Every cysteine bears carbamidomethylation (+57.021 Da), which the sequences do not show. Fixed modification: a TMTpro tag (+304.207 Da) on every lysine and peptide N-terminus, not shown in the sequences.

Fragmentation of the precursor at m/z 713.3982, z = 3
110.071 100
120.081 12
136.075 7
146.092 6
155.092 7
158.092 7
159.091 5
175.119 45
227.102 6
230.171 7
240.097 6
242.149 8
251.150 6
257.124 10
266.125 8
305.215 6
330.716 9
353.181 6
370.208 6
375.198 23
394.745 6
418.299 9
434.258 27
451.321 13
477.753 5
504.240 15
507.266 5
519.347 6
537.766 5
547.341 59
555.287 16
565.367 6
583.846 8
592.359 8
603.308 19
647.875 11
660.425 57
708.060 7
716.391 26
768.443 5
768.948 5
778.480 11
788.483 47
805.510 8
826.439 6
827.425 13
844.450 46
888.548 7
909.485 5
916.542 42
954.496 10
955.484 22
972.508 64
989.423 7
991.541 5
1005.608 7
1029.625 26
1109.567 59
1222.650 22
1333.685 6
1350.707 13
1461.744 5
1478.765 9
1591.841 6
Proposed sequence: EILQQLHQQLVEAER
Estimated confidence: 0.99
Runners-up: none in contention
Mods: only the fixed ones; Elemental formula: C87[13C]7H157N25[15N]2O29; Calculated mass: 2137.1816 Da; Precursor error: -4.1 ppm; Protein match: LisH domain-containing protein ARMC9 (ARMC9, Q7Z3E5); Species: Homo sapiens; Measured neutral mass: 2137.173 Da; Residues whose order the peaks leave open: A13-E14
Ions assigned:
110.071,imm. H
158.092,y1-NH3
175.119,y1
242.149,internal LQ
251.150,internal LH
257.124,internal QQ
266.125,internal HQ
305.215,cleaved tag
370.208,internal LQQ
375.198,y3
434.258,b1
477.753,y8-H2O²⁺
504.240,y4
507.266,internal QQLH
519.347,a2
547.341,b2
555.287,y9²⁺
583.846,b7²⁺
603.308,y5
647.875,b8²⁺
660.425,b3
716.391,y6
768.443,b10²⁺
768.948,b10²⁺+i
788.483,b4
826.439,y7-H2O
827.425,y7-NH3
844.450,y7
888.548,a5
916.542,b5
954.496,y8-H2O
955.484,y8-NH3
972.508,y8
1029.625,b6
1109.567,y9
1222.650,y10
1333.685,y11-NH3
1350.707,y11
1461.744,y12-NH3
1478.765,y12
1591.841,y13

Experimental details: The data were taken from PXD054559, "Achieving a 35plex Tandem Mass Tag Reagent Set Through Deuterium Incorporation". Taxon: Homo sapiens. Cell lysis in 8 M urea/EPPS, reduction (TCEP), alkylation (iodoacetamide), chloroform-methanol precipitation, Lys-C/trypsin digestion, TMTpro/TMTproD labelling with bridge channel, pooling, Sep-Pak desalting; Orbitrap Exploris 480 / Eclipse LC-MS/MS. Sample details: material: cells. Protease for the digest: trypsin. Precursor fragmentation: HCD.